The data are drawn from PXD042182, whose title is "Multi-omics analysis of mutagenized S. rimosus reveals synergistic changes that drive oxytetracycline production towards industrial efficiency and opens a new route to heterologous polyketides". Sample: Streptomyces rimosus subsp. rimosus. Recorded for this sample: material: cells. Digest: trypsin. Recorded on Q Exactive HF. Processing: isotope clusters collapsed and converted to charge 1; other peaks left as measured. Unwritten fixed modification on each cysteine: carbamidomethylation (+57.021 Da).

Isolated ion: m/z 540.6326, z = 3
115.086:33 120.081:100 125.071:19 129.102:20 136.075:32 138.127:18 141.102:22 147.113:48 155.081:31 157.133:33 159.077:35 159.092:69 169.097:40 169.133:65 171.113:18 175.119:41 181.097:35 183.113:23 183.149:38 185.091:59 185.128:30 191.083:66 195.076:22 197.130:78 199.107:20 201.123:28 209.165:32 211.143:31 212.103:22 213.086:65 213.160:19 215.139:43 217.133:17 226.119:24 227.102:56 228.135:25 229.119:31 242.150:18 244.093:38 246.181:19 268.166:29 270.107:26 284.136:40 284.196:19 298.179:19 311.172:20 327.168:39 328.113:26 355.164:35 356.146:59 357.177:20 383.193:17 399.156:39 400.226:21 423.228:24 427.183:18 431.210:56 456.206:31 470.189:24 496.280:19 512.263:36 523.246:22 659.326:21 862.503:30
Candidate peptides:
1. IDPWFVDQLFLVK (confidence 90%)
Formula: C81H118N16O19
Theoretical neutral mass: 1618.8759 Da
Mass error: +0.0 ppm
From protein: Carbamoyl phosphate synthase large chain (carB, A0ABY3ZFN0)
Protein's organism: Streptomyces rimosus
Neutral mass: 1618.876 Da
Order taken from the database: I1-D2, P3-V6, D7-L11
Marked peaks:
147.113  y1
246.181  y2
862.503  y7
229.119  b2
129.102  y1-H2O
201.123  a2
298.179  a3
120.081  imm(F)
159.092  imm(W)